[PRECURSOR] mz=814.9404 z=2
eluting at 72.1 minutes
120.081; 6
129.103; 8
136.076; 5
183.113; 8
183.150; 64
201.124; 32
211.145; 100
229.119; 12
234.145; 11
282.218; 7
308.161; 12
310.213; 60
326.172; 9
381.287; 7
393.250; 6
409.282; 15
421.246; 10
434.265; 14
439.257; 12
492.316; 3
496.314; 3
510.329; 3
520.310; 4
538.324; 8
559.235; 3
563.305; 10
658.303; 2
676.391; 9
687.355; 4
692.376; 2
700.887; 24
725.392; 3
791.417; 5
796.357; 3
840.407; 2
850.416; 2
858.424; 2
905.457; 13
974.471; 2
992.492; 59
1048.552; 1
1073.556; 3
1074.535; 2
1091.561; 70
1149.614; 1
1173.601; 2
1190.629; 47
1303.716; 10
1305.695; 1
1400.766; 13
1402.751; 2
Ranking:
1) EVPLVVSNDIESLSK [99%]
PTMs: none; Elemental formula: C71H121N17O26; Monoisotopic mass: 1627.8669 Da; Precursor mass error: -0.4 ppm; Explained intensity: 90%; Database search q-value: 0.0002; Taxon: Plasmodium falciparum; Neutral mass: 1627.866 Da; Order not shown by the fragments: E1-V2, S12-L13, S14-K15
Ion assignments:
* 234.145 = y2 +SK
* 434.265 = y4 +SL
* 563.305 = y5 +E
* 676.391 = y6 +I
* 791.417 = y7 +D
* 905.457 = y8 +N
* 992.492 = y9 +S
* 1091.561 = y10 +V
* 1190.629 = y11 +V
* 1303.716 = y12 +L
* 1400.766 = y13 +P
* 700.887 = y13(2+)
* 229.119 = b2 +EV
* 326.172 = b3 +P
* 439.257 = b4 +L
* 538.324 = b5 +V
* 129.103 = y1-H2O
* 1073.556 = y10-H2O
* 1074.535 = y10-NH3
* 1173.601 = y11-NH3
* 692.376 = y13-NH3(2+)
* 308.161 = b3-H2O
* 421.246 = b4-H2O
* 520.310 = b5-H2O
* 201.124 = a2
* 510.329 = a5
* 183.150 = int. PL-CO
* 211.145 = int. PL
* 310.213 = int. VPL
* 409.282 = int. VPLV
* 496.314 = int. PLVVS

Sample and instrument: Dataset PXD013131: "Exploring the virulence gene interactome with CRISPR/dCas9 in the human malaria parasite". The sample under study is from Plasmodium falciparum 3D7. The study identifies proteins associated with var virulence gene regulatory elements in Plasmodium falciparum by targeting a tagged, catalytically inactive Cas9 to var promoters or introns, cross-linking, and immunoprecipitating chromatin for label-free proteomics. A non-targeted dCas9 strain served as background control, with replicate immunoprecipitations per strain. Sample conditions: strain: 3D7. The protease used was trypsin. These are HCD spectra acquired on Q Exactive HF-X.